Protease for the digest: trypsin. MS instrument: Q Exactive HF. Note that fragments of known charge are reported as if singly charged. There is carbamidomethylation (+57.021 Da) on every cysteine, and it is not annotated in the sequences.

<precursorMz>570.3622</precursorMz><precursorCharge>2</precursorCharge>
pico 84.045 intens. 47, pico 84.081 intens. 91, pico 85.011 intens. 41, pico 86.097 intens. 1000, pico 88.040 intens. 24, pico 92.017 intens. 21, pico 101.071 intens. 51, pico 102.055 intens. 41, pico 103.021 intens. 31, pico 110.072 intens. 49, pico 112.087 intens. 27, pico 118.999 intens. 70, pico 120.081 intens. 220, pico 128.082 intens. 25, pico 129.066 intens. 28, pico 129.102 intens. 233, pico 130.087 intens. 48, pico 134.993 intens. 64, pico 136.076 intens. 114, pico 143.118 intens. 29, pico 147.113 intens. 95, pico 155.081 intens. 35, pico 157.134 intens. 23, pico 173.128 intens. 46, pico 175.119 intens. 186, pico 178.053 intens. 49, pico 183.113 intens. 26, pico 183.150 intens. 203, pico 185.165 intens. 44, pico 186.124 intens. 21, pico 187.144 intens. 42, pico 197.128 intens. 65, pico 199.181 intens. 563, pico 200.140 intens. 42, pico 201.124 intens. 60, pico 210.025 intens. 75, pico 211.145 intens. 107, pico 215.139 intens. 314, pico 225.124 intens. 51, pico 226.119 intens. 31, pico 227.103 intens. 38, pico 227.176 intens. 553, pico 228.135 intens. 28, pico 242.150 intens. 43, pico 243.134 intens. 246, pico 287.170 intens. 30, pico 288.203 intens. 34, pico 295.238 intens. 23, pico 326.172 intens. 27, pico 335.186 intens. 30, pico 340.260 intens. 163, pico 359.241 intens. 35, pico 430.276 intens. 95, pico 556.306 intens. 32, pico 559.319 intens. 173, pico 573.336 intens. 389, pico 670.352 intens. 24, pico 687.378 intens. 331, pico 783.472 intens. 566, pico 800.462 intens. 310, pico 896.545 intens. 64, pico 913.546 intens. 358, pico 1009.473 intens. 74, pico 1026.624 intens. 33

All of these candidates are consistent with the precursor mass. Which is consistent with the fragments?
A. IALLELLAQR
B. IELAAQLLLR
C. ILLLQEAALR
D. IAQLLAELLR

C, sequence ILLLQEAALR.

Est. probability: 0.99
Ions assigned:
  175.119 y1+ +R
  288.203 y2+ +L
  359.241 y3+ +A
  430.276 y4+ +A
  559.319 y5+ +E
  687.378 y6+ +Q
  800.462 y7+ +L
  913.546 y8+ +L
  1026.624 y9+ +L
  227.176 b2+ +IL
  340.260 b3+ +L
  670.352 y6-NH3+
  335.186 y6-H2O++
  199.181 a2+
  242.150 internal LQ
  84.045 imm(E-H2O)
  86.097 imm(L/I)
  101.071 imm(Q)
  102.055 imm(E)
  112.087 imm(R-NH3)